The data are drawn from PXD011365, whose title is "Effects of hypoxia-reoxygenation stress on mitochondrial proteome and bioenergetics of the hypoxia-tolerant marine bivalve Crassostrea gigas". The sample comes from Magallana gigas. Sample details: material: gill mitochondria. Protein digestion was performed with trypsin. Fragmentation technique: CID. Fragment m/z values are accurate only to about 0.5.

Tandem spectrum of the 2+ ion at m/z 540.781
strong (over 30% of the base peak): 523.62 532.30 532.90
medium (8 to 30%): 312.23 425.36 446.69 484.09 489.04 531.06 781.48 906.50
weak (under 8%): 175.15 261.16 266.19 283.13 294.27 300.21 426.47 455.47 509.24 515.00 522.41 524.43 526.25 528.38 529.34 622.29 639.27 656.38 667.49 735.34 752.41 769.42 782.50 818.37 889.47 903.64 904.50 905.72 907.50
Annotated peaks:
ion	m/z
y(3)	425.36
y(2)	312.23
y(6)	781.48
y(8)++	484.09
b(8)	906.50
y(1)	175.15
y(6) isotope	782.50
y(5)	667.49
y(7)++	455.47
b(8) isotope	907.50
b(3)	300.21
b(5)-NH3	526.25
b(7)-NH3	752.41
b(3)-NH3	283.13
b(6)-NH3	639.27
y(3) isotope	426.47
y(2)-H2O	294.27
b(8)-NH3	889.47
b(6)	656.38
b(7)	769.42
Sequence: NGQNEIIHR (prob. 99%)
Formula: C44H73N17O15
Calculated monoisotopic mass: 1079.5472 Da
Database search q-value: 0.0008
Residues the ladder does not order: E5-I6